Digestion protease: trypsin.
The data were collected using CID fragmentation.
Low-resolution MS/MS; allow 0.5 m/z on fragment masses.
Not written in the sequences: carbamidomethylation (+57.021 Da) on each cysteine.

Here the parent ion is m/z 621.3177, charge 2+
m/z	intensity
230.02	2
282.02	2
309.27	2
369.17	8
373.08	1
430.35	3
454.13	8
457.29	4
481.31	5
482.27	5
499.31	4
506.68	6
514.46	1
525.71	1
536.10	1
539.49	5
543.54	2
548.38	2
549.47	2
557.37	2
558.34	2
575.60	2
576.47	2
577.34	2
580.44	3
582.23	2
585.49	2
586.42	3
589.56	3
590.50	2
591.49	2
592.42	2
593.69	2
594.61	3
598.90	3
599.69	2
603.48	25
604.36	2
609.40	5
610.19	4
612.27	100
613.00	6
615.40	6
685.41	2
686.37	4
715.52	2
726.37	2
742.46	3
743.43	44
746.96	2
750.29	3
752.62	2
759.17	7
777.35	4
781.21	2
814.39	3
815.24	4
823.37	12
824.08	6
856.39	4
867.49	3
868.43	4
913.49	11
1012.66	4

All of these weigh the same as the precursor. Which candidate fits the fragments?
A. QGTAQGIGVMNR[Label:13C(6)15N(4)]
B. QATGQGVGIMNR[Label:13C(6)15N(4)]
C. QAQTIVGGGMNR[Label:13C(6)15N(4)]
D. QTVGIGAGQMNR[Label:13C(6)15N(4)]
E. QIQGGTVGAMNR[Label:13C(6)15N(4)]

The answer is D.

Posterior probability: 0.99
Assignments: b4-NH3 at 369.17 | y3 at 430.35 | y9(2+) at 457.29 | b5-H2O at 481.31 | b5 at 499.31 | y11(2+) at 557.37 | b7-H2O at 609.40 | prec-H2O(2+) at 612.27 | y5 at 615.40 | y6 at 686.37 | y7 at 743.43 | y8 at 856.39 | y9 at 913.49 | y10 at 1012.66